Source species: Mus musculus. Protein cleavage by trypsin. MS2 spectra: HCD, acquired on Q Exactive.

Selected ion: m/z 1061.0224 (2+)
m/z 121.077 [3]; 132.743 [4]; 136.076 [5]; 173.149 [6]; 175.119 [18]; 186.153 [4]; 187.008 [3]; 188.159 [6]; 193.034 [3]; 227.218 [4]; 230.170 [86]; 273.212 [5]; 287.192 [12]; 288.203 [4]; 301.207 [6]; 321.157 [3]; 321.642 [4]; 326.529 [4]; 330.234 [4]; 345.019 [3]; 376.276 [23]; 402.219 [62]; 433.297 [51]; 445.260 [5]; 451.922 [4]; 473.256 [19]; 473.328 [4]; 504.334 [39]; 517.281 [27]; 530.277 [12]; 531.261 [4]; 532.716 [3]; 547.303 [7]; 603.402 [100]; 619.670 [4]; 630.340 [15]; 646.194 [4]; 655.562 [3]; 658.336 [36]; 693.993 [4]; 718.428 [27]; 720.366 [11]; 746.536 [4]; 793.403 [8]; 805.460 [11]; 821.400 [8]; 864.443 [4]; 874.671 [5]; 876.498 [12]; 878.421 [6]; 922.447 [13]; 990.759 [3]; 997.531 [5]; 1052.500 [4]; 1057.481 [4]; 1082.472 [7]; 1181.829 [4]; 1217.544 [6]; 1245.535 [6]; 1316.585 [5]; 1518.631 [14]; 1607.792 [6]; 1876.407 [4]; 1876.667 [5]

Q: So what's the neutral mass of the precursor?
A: Neutral mass: 2120.030 Da; formula: (m/z − 1.00728) × 2.

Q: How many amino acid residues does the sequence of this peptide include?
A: Residue count: 16.

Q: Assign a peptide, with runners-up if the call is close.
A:
1) [TMT6plex]-GDAGQYTC[Carbamidomethyl]YASN[Deamidated]VAGK[TMT6plex] (firm)

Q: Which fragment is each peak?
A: y1 at 376.276, y2 at 433.297, y3 at 504.334, y4 at 603.402, y5 at 718.428, y6 at 805.460, y7 at 876.498, b1 at 287.192, b2 at 402.219, b3 at 473.256, b4 at 530.277, b5 at 658.336, b6 at 821.400, b7 at 922.447, b8 at 1082.472, b9 at 1245.535, b10 at 1316.585, b12 at 1518.631, a3 at 445.260, a5 at 630.340, a6 at 793.403, a9 at 1217.544, precursor-17(2+) at 1052.500, immonium Y at 136.076, cleaved tag at 230.170